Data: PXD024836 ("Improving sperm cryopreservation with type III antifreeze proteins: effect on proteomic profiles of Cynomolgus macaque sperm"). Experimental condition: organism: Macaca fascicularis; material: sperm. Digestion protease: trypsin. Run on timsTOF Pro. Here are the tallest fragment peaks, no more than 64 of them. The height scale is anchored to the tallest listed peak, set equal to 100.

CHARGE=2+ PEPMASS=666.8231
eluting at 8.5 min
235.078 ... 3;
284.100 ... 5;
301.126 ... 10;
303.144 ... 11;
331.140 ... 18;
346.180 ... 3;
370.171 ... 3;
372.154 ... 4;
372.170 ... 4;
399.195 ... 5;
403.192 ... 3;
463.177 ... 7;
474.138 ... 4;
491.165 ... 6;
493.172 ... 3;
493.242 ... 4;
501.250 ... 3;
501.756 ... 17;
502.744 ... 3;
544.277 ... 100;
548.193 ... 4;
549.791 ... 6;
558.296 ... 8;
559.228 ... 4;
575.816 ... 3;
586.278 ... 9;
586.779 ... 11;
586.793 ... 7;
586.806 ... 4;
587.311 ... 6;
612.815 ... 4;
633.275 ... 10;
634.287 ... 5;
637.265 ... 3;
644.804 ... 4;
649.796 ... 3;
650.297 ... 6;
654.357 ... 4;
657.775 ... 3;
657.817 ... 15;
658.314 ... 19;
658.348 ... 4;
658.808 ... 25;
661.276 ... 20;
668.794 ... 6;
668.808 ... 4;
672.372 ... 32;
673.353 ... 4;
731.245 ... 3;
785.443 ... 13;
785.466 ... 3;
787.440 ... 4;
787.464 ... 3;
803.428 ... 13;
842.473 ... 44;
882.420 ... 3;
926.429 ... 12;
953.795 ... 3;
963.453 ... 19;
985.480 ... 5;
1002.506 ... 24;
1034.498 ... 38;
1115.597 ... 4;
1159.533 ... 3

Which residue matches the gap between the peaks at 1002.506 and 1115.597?
Observed difference: 113.091. Matching residue: leucine or isoleucine (L/I). Residue mass: 113.084.

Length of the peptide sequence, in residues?
Residue count: 12.

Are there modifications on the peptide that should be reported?
Yes, the peptide is modified: carbamidomethylation on C1 and carbamidomethylation on C4.

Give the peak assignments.
mz,ion
346.180,y3 +GNR
544.277,y5 +PT
672.372,y6 +K
785.466,y7 +L
842.473,y8 +G
1002.506,y9 +C[Carbamidomethyl]
501.756,y9++
1115.597,y10 +I
558.296,y10++
586.806,y11++ +G
331.140,b3 +C[Carbamidomethyl]GI
491.165,b4 +C[Carbamidomethyl]
548.193,b5 +G
661.276,b6 +L
654.357,y6-H2O
985.480,y9-NH3
493.242,y9-NH3++
549.791,y10-NH3++
303.144,a3
463.177,a4
633.275,a6
657.817,prec-H2O++
658.314,prec-NH3++
370.171,internal PTGN
587.311,y11++ 13C

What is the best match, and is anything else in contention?
C[Carbamidomethyl]GIC[Carbamidomethyl]GLKPTGNR
Match probability: 0.99

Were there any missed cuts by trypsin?
Zero.